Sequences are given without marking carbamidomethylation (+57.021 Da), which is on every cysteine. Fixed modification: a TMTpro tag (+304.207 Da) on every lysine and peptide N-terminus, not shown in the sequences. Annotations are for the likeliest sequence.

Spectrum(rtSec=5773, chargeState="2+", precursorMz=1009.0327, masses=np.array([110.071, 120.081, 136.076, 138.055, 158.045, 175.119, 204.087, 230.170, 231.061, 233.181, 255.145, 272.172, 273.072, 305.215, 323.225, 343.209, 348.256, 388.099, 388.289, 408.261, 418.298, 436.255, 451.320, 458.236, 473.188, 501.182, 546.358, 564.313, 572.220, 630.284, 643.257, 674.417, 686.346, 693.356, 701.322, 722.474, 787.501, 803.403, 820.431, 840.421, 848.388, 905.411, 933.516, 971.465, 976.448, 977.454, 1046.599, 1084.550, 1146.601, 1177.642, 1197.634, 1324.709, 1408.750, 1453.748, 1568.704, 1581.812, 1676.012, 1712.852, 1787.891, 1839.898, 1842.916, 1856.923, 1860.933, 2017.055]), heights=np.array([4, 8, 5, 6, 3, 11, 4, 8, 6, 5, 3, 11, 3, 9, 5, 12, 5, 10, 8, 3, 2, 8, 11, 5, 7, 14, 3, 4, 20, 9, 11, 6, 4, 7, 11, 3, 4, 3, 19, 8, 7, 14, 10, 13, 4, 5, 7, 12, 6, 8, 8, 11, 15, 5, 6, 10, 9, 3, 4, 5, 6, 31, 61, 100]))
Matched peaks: 175.119 y1 +R, 820.431 y8, 933.516 y9 +L, 1046.599 y10 +I, 1177.642 y11 +M, 1324.709 y12 +F, 1453.748 y13 +E, 1581.812 y14 +Q, 436.255 b1 +M, 564.313 b2 +Q, 693.356 b3 +E, 840.421 b4 +F, 971.465 b5 +M, 1084.550 b6 +I, 1197.634 b7 +L, 803.403 y8-NH3, 408.261 a1, 2017.055 precursor, 120.081 imm(F), 305.215 whole tag
Best candidate: MQEFMILPVGASSFR
Assignment confidence: secure, 99%
Chemical formula: C85[13C]7H146N20[15N]2O24S2
Calculated monoisotopic mass: 2016.0497 Da
Precursor error: +0.6 ppm
Bonds covered: 8 of 14
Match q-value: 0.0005
Measured neutral mass: 2016.051 Da
Residues the ladder does not order: P8-F14

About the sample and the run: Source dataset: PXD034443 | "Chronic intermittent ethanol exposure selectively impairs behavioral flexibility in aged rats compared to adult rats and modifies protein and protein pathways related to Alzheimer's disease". The sample derives from Rattus norvegicus. Experimental condition: material: hippocampus; time: aged (70 weeks old at start); tmt mix: ethanol gavage and water gavage rats; fraction: 5. Cleaved with trypsin. MS/MS acquired on Q Exactive HF.